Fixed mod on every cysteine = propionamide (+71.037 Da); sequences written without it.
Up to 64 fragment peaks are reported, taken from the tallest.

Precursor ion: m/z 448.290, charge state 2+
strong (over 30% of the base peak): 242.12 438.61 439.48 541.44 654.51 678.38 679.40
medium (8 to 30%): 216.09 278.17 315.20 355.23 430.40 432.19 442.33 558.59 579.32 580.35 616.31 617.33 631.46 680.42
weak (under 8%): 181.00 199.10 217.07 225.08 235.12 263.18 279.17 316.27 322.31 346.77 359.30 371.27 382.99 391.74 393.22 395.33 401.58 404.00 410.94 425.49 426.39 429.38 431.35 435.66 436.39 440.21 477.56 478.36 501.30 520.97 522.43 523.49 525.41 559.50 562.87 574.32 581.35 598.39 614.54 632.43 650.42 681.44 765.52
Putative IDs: {"LQIVAPVR": 0.98}
PTMs: none
Formula: C41H74N12O10
Cleavages seen: 4 of 7
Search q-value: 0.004
Precursor neutral mass: 894.565 Da
Residues the ladder does not order: L1-Q2, P6-R8
Fragment matches:
225.08 → b2-NH3
242.12 → b2
355.23 → b3
371.27 → y3
426.39 → a4
436.39 → b4-H2O
439.48 → parent-H2O(2+)
442.33 → y4
525.41 → b5
541.44 → y5
654.51 → y6
765.52 → y7-NH3

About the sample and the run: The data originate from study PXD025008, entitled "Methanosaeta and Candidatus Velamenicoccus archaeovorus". Recorded for this sample: run type: fraction series; organism: Methanosaeta and Candidatus Velamenicoccus archaeovorus (enrichment culture); material: cells; medium: methanogenic medium with limonene as carbon source; extract: 10 000 S pellet (10kS cells); fraction: gel slice 04. Enzymatic digestion was performed using trypsin. How were the spectra acquired? On LTQ Orbitrap Velos, using CID. Fragments were measured at unit resolution, so match them within 0.5 m/z.